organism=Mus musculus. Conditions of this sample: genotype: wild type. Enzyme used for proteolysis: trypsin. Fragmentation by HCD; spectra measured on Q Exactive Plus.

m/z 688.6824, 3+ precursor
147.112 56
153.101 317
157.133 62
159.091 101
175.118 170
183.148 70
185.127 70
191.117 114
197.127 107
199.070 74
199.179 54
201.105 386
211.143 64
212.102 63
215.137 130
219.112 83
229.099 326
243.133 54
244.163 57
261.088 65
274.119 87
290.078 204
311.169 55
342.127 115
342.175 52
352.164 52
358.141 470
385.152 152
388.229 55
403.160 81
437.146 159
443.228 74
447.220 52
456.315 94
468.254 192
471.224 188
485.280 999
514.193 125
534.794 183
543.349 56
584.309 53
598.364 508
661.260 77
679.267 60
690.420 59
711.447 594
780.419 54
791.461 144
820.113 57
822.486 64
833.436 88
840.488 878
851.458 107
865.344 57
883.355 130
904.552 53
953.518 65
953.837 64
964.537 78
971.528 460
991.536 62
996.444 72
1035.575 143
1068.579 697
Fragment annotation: {"y(1)": 175.118, "y(3)": 388.229, "y(4)": 485.280, "y(5)": 598.364, "y(6)": 711.447, "y(7)": 840.488, "y(8)": 971.528, "y(9)": 1068.579, "y(9)(2+)": 534.794, "b(2)": 243.133, "b(3)": 403.160, "b(5)": 679.267, "b(7)": 883.355, "b(8)": 996.444, "y(4)-17": 468.254, "y(7)-18": 822.486, "y(8)-18": 953.518, "b(3)-18": 385.152, "b(4)-18": 514.193, "b(5)-18": 661.260, "b(7)-18": 865.344, "a(2)": 215.137, "internal IP-28": 183.148, "internal PM-28": 201.105, "internal IP": 211.143, "internal PN": 212.102, "internal PM": 229.099, "internal ME": 261.088, "internal LC(cam)": 274.119, "internal C(cam)E": 290.078, "internal PNV": 311.169, "internal FFG": 352.164, "internal PME": 358.141, "internal C(cam)EF": 437.146, "internal IPME": 471.224, "internal PMEIL": 584.309}
Sequence: ELC(cam)EFFGIPMEILPNVR, 0.99
Mods: carbamidomethylation on C3 | Formula: C94H146N22O26S2 | Calculated mass: 2063.0220 Da | Precursor error: +1.6 ppm | Cleavages seen: 12 of 16 | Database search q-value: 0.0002 | Species: Mus musculus